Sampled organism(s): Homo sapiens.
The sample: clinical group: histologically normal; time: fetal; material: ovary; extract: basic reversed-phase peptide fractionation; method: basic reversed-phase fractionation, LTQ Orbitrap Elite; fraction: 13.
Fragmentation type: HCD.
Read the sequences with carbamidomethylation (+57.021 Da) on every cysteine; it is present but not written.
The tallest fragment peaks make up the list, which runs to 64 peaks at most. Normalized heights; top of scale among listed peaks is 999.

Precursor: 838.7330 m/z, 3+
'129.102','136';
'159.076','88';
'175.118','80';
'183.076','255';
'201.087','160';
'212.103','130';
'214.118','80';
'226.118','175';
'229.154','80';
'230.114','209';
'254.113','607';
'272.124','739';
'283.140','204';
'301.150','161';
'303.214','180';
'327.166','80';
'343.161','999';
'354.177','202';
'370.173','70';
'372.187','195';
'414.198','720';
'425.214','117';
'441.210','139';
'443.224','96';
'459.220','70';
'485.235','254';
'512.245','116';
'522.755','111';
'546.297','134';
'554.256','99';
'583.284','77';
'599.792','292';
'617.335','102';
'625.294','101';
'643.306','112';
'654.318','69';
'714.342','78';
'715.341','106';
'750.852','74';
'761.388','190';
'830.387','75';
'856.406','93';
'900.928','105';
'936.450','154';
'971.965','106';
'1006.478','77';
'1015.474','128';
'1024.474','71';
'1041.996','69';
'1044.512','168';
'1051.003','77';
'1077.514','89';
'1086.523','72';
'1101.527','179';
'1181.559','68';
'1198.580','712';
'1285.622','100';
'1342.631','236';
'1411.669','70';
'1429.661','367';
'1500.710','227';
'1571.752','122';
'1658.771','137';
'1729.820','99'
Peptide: [Acetyl]-ASAAAASAAAASAASGSPGPGEGSAGGEKR (firm)
PTMs: acetylation on the N-terminus | Theoretical neutral mass: 2513.1742 Da | Error: +1.2 ppm | From protein: Transcription intermediary factor 1-beta (TRIM28, Q13263) | Protein positions: 3-32 | Taxon: Homo sapiens | Observed mass: 2513.177 Da | Order taken from the database: A1-S2, P20-E22, G23-S24, G26-E28
Marked peaks: 159.08 -> int. SA, 175.12 -> y(1), 183.08 -> b(2)-H2O, 201.09 -> b(2), 212.10 -> int. GPG, 214.12 -> int. AAA, 230.11 -> int. SAA, 254.11 -> b(3)-H2O, 272.12 -> b(3), 301.15 -> int. SAAA, 303.21 -> y(2), 343.16 -> b(4), 372.19 -> y(8)-H2O++, 414.20 -> b(5), 485.24 -> b(6), 522.76 -> y(11)++, 546.30 -> y(5), 554.26 -> b(7)-H2O, 599.79 -> y(13)++, 617.34 -> y(6), 625.29 -> b(8)-H2O, 643.31 -> b(8), 714.34 -> b(9), 715.34 -> y(16)++, 750.85 -> y(17)++, 761.39 -> y(8), 856.41 -> b(11), 900.93 -> y(21)++, 936.45 -> y(22)++, 971.97 -> y(23)++, 1006.48 -> y(24)-H2O++, 1015.47 -> y(24)++, 1042.00 -> y(25)-H2O++, 1044.51 -> y(11), 1051.00 -> y(25)++, 1077.51 -> y(26)-H2O++, 1086.52 -> y(26)++, 1101.53 -> y(12), 1181.56 -> y(13)-NH3, 1198.58 -> y(13), 1285.62 -> y(14), 1342.63 -> y(15), 1411.67 -> y(16)-H2O, 1429.66 -> y(16), 1500.71 -> y(17), 1571.75 -> y(18), 1658.77 -> y(19), 1729.82 -> y(20)